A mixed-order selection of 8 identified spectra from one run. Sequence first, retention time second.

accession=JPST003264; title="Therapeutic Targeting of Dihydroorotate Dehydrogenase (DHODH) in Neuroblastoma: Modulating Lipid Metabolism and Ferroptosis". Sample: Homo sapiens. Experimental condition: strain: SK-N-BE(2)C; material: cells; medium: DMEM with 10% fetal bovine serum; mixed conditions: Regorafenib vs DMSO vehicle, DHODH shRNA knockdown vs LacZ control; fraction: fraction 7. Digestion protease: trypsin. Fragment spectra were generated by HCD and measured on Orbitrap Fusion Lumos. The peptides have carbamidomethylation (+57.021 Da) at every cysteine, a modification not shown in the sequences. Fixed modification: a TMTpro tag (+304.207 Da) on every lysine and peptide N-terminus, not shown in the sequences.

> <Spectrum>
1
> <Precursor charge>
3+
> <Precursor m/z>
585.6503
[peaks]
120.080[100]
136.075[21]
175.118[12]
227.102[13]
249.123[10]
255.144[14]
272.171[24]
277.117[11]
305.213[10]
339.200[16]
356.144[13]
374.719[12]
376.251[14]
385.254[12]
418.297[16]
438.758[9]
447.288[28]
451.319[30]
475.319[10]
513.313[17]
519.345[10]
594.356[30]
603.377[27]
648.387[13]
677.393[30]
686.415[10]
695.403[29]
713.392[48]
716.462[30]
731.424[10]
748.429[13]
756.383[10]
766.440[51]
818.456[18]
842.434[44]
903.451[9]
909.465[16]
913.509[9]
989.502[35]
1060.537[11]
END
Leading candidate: AAFTAFEEAQLPR
Certainty: firm
Identified fragments:
- 120.080: Imm-F
- 175.118: y1
- 249.123: internal FT
- 255.144: y2-NH3
- 272.171: y2
- 277.117: internal FE
- 305.213: intact tag
- 339.200: internal QLP
- 376.251: b1
- 385.254: y3
- 447.288: b2
- 513.313: y4
- 594.356: b3
- 677.393: b4-H2O
- 695.403: b4
- 713.392: y6
- 748.429: b5-H2O
- 766.440: b5
- 842.434: y7
- 913.509: b6
- 989.502: y8
- 1060.537: y9
Elution time: 59.7 minutes

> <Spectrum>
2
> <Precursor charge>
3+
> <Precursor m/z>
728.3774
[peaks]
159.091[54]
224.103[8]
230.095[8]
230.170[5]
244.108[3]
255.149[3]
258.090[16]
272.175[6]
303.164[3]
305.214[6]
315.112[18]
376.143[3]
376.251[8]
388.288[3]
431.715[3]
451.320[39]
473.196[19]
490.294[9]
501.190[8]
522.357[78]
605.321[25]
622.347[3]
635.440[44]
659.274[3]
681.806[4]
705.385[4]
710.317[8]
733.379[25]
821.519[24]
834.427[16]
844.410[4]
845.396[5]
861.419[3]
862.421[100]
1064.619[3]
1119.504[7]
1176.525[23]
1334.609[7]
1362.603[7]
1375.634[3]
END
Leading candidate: ANDQEPCGWWLAK
Certainty: firm
Identified fragments:
- 159.091: Imm-W
- 230.095: internal PC-CO
- 244.108: internal GW
- 258.090: internal PC
- 305.214: intact tag
- 315.112: internal PCG
- 376.251: b1
- 451.320: y1
- 490.294: b2
- 501.190: internal PCGW
- 522.357: y2
- 605.321: b3
- 635.440: y3
- 705.385: a4
- 733.379: b4
- 821.519: y4
- 834.427: a5
- 844.410: b5-H2O
- 845.396: b5-NH3
- 862.421: b5
- 1064.619: y6
- 1119.504: b7
- 1176.525: b8
- 1334.609: a9
- 1362.603: b9
Elution time: 59.9 minutes

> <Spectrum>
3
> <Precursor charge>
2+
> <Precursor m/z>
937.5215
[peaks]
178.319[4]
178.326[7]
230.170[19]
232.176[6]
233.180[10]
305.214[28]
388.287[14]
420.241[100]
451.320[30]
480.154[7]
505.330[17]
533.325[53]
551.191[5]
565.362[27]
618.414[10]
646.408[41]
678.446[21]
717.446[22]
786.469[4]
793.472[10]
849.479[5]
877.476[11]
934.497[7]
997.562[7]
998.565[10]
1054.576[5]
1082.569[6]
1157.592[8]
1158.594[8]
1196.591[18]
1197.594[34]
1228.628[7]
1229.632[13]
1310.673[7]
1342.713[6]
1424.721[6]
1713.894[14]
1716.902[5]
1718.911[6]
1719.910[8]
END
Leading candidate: DIIACGFDINK
Certainty: firm
Identified fragments:
- 305.214: intact tag
- 420.241: b1
- 451.320: y1
- 480.154: internal CGFD
- 505.330: a2
- 533.325: b2
- 565.362: y2
- 618.414: a3
- 646.408: b3
- 678.446: y3
- 717.446: b4
- 793.472: y4
- 849.479: a5
- 877.476: b5
- 934.497: b6
- 997.562: y6
- 1157.592: y7
- 1158.594: y7 isotope
- 1196.591: b8
- 1228.628: y8
Elution time: 60.0 minutes

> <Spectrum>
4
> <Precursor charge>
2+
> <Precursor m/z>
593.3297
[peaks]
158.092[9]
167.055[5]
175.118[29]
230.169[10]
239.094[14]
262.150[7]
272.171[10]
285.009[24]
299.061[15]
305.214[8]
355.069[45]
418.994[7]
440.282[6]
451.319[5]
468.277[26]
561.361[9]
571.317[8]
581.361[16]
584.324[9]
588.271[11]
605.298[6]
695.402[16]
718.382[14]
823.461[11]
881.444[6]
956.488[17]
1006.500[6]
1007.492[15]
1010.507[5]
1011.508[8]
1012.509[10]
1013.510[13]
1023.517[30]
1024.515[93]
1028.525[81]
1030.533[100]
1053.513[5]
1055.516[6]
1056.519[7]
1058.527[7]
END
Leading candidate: YLNQTSR
Certainty: firm
Identified fragments:
- 158.092: y1-NH3
- 175.118: y1
- 262.150: y2
- 305.214: intact tag
- 440.282: a1
- 468.277: b1
- 581.361: b2
- 584.324: precursor-H2O++
- 588.271: y5-NH3
- 605.298: y5
- 695.402: b3
- 718.382: y6
- 823.461: b4
Elution time: 34.2 minutes

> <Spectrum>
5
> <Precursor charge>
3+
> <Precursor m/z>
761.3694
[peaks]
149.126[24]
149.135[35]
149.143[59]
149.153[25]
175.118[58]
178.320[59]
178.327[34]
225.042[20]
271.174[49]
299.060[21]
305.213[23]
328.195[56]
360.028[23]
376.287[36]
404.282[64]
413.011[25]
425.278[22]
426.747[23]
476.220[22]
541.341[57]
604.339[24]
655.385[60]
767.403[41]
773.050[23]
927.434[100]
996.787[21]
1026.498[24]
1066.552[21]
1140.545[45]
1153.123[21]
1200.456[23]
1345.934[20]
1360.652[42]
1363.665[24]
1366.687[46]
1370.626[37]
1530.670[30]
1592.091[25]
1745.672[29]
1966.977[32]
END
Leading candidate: VHNPCTENVCYSVGVSR
Certainty: firm
Identified fragments:
- 175.118: y1
- 271.174: b2++
- 305.213: intact tag
- 328.195: b3++
- 376.287: a1
- 404.282: b1
- 541.341: b2
- 604.339: y6
- 655.385: b3
- 767.403: y7
- 927.434: y8
- 1026.498: y9
- 1140.545: y10
- 1370.626: y12
- 1530.670: y13
Elution time: 40.7 minutes

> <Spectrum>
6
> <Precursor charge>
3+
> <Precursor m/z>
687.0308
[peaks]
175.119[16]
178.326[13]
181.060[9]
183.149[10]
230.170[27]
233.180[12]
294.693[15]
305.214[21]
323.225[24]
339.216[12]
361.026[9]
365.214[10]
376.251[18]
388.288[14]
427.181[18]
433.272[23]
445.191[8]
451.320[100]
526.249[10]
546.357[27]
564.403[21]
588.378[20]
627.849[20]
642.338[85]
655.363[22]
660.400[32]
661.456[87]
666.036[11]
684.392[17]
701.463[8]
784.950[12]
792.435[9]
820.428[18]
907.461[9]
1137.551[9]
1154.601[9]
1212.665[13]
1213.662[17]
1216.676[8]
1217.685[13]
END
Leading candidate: AGLNCSTENM(+15.99)PIK
Certainty: firm
Identified fragments:
- 305.214: intact tag
- 376.251: b1
- 433.272: b2
- 451.320: y1
- 546.357: b3
- 564.403: y2
- 660.400: b4
- 661.456: y3
- 792.435: a5
- 820.428: b5
- 907.461: b6
- 1137.551: b8
Elution time: 42.9 minutes

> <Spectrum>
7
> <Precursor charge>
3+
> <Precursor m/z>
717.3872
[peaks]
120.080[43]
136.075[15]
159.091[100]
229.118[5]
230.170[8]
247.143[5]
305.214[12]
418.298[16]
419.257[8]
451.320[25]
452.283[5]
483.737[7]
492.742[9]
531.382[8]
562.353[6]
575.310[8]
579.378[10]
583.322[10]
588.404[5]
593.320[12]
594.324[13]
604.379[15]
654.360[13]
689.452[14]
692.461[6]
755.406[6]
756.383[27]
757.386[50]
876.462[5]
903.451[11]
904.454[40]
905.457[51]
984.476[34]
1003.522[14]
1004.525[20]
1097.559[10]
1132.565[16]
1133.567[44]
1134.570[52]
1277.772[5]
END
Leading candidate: FMATNDLMTELQK
Certainty: firm
Identified fragments:
- 120.080: Imm-F
- 305.214: intact tag
- 451.320: y1
- 452.283: b1
- 562.353: y2-NH3
- 579.378: y2
- 583.322: b2
- 654.360: b3
- 692.461: y3
- 755.406: b4
- 984.476: b6
- 1097.559: b7
Elution time: 62.7 minutes

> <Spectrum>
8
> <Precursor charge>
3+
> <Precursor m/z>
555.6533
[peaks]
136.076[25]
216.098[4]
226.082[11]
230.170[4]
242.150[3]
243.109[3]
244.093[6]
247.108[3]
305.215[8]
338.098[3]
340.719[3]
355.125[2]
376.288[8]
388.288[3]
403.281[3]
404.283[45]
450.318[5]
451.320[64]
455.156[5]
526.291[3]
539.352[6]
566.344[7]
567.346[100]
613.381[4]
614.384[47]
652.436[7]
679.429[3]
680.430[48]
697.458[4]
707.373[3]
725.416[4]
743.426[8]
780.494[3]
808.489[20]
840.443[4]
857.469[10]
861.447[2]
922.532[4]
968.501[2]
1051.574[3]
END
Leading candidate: VYLQNEYK
Certainty: firm
Identified fragments:
- 136.076: Imm-Y
- 216.098: internal NE-CO
- 226.082: internal NE-H2O
- 242.150: internal LQ
- 243.109: internal QN
- 244.093: internal NE
- 305.215: intact tag
- 376.288: a1
- 404.283: b1
- 451.320: y1
- 539.352: a2
- 567.346: b2
- 614.384: y2
- 652.436: a3
- 680.430: b3
- 725.416: y3-H2O
- 743.426: y3
- 780.494: a4
- 808.489: b4
- 840.443: y4-NH3
- 857.469: y4
- 922.532: b5
- 968.501: y5-NH3
- 1051.574: b6
Elution time: 48.4 minutes